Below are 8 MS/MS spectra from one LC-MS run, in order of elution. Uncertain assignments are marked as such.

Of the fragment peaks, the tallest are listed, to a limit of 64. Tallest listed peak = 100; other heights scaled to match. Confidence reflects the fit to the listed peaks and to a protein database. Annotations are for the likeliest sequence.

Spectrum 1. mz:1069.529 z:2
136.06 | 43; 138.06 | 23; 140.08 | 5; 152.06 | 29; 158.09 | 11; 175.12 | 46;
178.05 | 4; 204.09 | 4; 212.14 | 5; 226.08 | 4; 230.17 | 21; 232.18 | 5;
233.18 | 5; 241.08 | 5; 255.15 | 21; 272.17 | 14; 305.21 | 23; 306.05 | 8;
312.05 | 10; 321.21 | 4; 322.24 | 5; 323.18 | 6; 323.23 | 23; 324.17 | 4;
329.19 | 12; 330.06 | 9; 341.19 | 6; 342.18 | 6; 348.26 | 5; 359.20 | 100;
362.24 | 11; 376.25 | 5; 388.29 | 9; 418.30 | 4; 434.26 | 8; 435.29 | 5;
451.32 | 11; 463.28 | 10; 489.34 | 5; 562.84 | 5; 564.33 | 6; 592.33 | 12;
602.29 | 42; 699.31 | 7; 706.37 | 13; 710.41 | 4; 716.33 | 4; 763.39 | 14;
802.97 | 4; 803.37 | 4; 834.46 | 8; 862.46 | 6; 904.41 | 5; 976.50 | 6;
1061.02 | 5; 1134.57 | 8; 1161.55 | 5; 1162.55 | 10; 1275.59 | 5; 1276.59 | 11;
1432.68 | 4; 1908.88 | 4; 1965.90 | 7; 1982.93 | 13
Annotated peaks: y1 +R (175.12); y2 +P (272.17); y3 +S (359.20); y6 +GAD (602.29); y7 +N (716.33); y8 +S (803.37); y9 +T (904.41); y12 +GTV (1161.55); y13 +N (1275.59); b1 +(tmtpro)-G (362.24); b2 +T (463.28); b3 +E (592.33); b4 +N (706.37); b5 +G (763.39); b6 +V (862.46); b7 +N (976.50); b9 +GT (1134.57); y1-NH3 (158.09); y2-NH3 (255.15); y3-H2O (341.19); y3-NH3 (342.18); y7-NH3 (699.31); a2 (435.29); a3 (564.33); a6 (834.46); intact tag (305.21); y12 M+1 (1162.55); y13 M+1 (1276.59)
Suggested sequence: (tmtpro)-GTENGVNGTVTSNGADSPR picked at isotope +1 99%

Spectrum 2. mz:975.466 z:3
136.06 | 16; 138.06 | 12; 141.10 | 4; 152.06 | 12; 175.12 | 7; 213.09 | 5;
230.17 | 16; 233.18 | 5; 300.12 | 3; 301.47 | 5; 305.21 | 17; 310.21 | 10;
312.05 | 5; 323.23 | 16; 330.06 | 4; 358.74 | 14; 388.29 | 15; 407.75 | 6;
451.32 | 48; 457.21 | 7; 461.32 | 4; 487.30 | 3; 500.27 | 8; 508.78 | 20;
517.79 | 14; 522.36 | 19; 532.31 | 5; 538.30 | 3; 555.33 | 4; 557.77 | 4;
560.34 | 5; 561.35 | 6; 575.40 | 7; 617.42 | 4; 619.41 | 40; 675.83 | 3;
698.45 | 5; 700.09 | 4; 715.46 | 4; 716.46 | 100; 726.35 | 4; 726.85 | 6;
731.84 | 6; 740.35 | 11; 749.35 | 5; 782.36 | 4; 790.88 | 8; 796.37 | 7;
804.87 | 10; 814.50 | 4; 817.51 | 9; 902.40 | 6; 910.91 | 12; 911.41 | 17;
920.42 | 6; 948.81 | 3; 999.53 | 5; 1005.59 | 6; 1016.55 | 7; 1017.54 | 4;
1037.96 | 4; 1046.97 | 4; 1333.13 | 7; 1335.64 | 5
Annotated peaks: y1 +K(tmtpro) (451.32); y2 +A (522.36); y3 +P (619.41); y3++ (310.21); y4 +P (716.46); y4++ (358.74); y5 +T (817.51); y7 +ST (1005.59); b1 +(tmtpro)-R (461.32); b2 +R (617.42); b6++ (557.77); y4-H2O (698.45); b4-H3PO4 (814.50); b4-H3PO4++ (407.75); b6-H3PO4 (1016.55); b6-H3PO4++ (508.78); b9-H3PO4++ (675.83); b10-H3PO4++ (740.35); b11-H3PO4++ (804.87); b13-H3PO4++ (910.91); internal PD (213.09); internal PDS (300.12); intact tag (305.21); b13-H3PO4++ M+1 (911.41)
Suggested sequence: (tmtpro)-RRQS(ph)SDSC(cam)SEEPDSTTPPAK(tmtpro) picked at isotope +1 90%

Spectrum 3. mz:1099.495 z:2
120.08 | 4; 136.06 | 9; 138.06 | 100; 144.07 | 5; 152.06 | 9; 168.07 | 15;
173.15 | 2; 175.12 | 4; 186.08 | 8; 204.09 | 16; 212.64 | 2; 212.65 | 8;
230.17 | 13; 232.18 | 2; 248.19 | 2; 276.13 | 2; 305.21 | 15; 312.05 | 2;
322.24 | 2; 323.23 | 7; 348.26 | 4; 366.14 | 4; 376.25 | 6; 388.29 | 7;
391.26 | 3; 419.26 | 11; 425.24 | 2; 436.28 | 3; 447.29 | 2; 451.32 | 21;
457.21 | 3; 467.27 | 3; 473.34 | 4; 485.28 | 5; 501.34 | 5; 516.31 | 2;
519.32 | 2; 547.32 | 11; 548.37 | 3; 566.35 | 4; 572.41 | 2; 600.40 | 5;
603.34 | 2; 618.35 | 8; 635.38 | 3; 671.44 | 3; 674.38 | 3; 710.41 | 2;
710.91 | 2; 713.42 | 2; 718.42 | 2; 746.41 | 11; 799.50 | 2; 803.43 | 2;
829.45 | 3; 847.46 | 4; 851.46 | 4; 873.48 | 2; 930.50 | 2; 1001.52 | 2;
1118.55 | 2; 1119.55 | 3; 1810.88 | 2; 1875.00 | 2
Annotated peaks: y1 +K(tmtpro) (451.32); y2 +D (566.35); y3 +F (713.42); b1 +(tmtpro)-N (419.26); b2 +Q (547.32); b3 +A (618.35); b4 +Q (746.41); b5 +T (847.46); b5-H2O (829.45); a1 (391.26); a2 (519.32); a4 (718.42); imm(F) (120.08); intact tag (305.21)
Suggested sequence: (tmtpro)-NQAQTSS(ph)ES(ph)SFDK(tmtpro) picked at isotope +1 20%; (tmtpro)-NQAQTSS(ph)ESS(ph)FDK(tmtpro) picked at isotope +1 15%; (tmtpro)-NQAQTS(ph)SES(ph)SFDK(tmtpro) picked at isotope +1 15%; (tmtpro)-NQAQTS(ph)SESS(ph)FDK(tmtpro) picked at isotope +1 15%
The site of the modification is ambiguous.

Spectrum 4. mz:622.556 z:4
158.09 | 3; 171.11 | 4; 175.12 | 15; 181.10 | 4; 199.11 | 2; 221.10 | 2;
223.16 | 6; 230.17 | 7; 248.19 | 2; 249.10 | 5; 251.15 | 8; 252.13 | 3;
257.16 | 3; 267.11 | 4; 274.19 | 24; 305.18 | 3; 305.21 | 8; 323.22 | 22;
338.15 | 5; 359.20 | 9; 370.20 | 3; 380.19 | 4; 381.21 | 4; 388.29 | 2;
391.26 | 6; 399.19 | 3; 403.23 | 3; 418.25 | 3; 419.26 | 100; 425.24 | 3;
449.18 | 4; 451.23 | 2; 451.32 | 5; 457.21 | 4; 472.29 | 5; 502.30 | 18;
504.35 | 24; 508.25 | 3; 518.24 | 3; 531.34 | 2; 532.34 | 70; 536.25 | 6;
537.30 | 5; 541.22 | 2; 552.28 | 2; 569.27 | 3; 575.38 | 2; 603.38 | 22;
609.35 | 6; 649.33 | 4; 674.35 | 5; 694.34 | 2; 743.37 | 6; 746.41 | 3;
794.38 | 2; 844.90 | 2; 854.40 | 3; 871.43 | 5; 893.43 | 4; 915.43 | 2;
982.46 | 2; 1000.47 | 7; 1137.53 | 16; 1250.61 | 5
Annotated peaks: y1 +R (175.12); y2 +V (274.19); y3 +E (403.23); y4 +V (502.30); y6 +GD (674.35); b1 +(tmtpro)-N (419.26); b2 +I (532.34); b3 +A (603.38); y1-NH3 (158.09); y2-NH3 (257.16); y7-H3PO4 (743.37); y8-H3PO4 (871.43); y9-H3PO4 (1000.47); y9-NH3++ (541.22); y10-H3PO4 (1137.53); y10-H3PO4++ (569.27); y11-H3PO4 (1250.61); y12-H3PO4++ (694.34); y14-H3PO4++ (794.38); y15-H3PO4++ (844.90); y16-H3PO4++ (893.43); a1 (391.26); a2 (504.35); a3 (575.38); internal PT-CO (171.11); internal PT-H2O (181.10); internal PT (199.11); internal HL-CO (223.16); internal EH-H2O (249.10); internal HL (251.15); internal EH (267.11); internal AEH (338.15); internal EHL (380.19); internal PTAE (399.19); internal AEHL (451.23); internal LHEQ (508.25); internal PTAEH (536.25); internal PTAEHL (649.33); intact tag (305.21)
Suggested sequence: (tmtpro)-NIAPTAEHLHEQS(ph)GDVEVR picked at isotope +1 98%

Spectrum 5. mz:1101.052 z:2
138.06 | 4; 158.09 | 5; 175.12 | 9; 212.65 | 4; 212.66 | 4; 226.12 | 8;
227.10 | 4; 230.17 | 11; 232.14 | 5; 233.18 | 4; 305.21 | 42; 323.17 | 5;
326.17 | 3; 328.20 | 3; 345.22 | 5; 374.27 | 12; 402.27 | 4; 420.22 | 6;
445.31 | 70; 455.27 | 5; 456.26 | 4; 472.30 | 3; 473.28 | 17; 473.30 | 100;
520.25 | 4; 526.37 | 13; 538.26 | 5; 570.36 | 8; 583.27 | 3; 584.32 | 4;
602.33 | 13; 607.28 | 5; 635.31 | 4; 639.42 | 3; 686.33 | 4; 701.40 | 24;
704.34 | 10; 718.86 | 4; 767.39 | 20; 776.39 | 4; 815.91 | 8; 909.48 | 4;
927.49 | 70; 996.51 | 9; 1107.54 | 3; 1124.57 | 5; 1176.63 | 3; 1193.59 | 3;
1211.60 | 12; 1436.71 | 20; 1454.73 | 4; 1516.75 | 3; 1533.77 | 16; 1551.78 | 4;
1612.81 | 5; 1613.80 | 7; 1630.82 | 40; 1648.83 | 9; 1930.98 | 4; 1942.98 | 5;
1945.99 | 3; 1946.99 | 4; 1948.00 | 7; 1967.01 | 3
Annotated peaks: y1 +R (175.12); y2 +G (232.14); y3 +L (345.22); y4 +Q (473.28); y5 +E (602.33); y6 +V (701.40); y8 +PE (927.49); b1 +(tmtpro)-P (402.27); b2 +A (473.30); b3 +P (570.36); y1-NH3 (158.09); y3-NH3 (328.20); y4-H2O (455.27); y4-NH3 (456.26); y5-H2O (584.32); y8-H2O (909.48); y9-H3PO4 (996.51); y10-H3PO4 (1124.57); y11-H3PO4 (1211.60); y13-H3PO4 (1436.71); y13-H3PO4++ (718.86); y14-H3PO4 (1533.77); y14-H3PO4++ (767.39); y15-H3PO4++ (815.91); b9-H3PO4 (1176.63); a1 (374.27); a2 (445.31); internal PQ (226.12); internal PE (227.10); internal PPQ (323.17); internal PEV (326.17); internal PPPQ (420.22); internal PPQSQ (538.26); internal PEVEQ (583.27); internal PPPQSQ (635.31); intact tag (305.21)
Suggested sequence: (tmtpro)-PAPPPQSQS(ph)PEVEQLGR 98%

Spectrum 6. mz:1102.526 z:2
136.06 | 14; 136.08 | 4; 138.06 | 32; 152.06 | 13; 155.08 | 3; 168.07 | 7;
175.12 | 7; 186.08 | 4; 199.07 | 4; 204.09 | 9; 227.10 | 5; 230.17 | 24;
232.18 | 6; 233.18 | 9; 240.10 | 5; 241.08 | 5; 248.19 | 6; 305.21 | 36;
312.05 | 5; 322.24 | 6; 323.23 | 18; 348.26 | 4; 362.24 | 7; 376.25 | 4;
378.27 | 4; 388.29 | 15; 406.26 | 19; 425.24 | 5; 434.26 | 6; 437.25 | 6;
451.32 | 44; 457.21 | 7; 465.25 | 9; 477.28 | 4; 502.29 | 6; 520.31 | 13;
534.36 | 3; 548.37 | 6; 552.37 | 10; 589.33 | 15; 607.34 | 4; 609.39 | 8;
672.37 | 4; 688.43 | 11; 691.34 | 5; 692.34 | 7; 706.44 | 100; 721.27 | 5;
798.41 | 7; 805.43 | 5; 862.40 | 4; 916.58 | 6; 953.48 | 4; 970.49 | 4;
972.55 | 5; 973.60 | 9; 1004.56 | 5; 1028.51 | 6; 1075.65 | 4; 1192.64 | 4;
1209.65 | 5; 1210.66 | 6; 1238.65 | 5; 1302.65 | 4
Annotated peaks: y1 +K(tmtpro) (451.32); y2 +T (552.37); y3 +G (609.39); y4 +P (706.44); y6 +PL (916.58); y7 +G (973.60); b1 +(tmtpro)-T (406.26); b2 +N (520.31); y2-H2O (534.36); y4-H2O (688.43); b2-H2O (502.29); b3-H3PO4 (589.33); a1 (378.27); intact tag (305.21)
Suggested sequence: (tmtpro)-TNS(ph)M(ox)GS(ph)ATGPLPGTK(tmtpro) picked at isotope +1 40%; (tmtpro)-TNSM(ox)GS(ph)AT(ph)GPLPGTK(tmtpro) picked at isotope +1 35%; (tmtpro)-TNS(ph)M(ox)GSAT(ph)GPLPGTK(tmtpro) picked at isotope +1 20%
The site of the modification is ambiguous.

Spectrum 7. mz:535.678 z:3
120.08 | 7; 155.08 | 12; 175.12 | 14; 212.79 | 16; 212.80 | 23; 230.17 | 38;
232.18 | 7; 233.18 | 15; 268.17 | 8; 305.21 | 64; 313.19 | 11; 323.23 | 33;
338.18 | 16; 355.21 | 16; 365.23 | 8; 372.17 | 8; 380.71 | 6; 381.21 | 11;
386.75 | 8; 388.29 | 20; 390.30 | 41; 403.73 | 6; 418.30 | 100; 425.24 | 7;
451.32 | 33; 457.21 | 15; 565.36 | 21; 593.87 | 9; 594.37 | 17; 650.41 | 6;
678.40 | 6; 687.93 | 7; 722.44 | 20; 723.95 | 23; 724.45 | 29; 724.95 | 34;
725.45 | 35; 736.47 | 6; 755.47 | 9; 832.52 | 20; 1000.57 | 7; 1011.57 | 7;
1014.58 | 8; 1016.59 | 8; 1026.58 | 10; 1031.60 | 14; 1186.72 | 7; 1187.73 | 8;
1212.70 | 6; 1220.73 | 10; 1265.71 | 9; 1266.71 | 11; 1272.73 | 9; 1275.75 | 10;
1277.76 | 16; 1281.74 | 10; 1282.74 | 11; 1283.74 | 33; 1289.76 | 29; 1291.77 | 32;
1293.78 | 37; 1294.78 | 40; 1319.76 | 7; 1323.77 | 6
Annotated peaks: y1 +K(tmtpro) (451.32); y2 +N (565.36); y5 +PGL (832.52); y8 +PTR (1186.72); y8++ (593.87); b1 +(tmtpro)-L (418.30); b4++ +PTR (386.75); b4-NH3 (755.47); a1 (390.30); internal PGL (268.17); internal PTR (355.21); intact tag (305.21); y8++ M+1 (594.37); y8 M+1 (1187.73)
Suggested sequence: (tmtpro)-LPTRPGLNK(tmtpro) picked at isotope +1 95%

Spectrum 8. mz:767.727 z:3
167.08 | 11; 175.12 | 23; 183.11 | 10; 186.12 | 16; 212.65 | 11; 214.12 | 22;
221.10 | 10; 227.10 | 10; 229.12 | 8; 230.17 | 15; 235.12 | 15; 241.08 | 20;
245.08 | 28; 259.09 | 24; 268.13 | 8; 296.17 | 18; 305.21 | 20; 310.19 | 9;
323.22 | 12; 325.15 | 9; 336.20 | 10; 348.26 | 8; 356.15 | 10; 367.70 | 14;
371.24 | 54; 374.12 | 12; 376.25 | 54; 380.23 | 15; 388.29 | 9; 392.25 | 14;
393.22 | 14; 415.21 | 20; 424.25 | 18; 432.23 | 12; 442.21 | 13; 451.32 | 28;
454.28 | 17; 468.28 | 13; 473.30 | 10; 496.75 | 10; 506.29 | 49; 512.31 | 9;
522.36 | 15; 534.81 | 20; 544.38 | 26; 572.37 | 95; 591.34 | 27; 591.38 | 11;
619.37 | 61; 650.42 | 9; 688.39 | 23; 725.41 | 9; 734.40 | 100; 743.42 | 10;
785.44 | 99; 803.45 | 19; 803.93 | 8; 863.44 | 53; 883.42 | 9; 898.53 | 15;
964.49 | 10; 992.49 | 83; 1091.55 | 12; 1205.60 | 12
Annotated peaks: none
Suggested sequence: unknown

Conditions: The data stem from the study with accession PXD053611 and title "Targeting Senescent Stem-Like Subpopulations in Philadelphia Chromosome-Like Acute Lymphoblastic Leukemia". Taxonomy: Mus musculus. Experimental condition: run type: fraction series; material: leukemia cells from xenograft; health: CRLF2-rearranged Ph-like B-cell acute lymphoblastic leukemia; treatment: ruxolitinib in vivo; extract: TiO2 phosphopeptide enrichment; mixed channels: ruxolitinib 0, 3, 7, 28, 56 days in two xenograft models; fraction: 18. Digested with trypsin. Instrument: Q Exactive HF (fragmentation by HCD).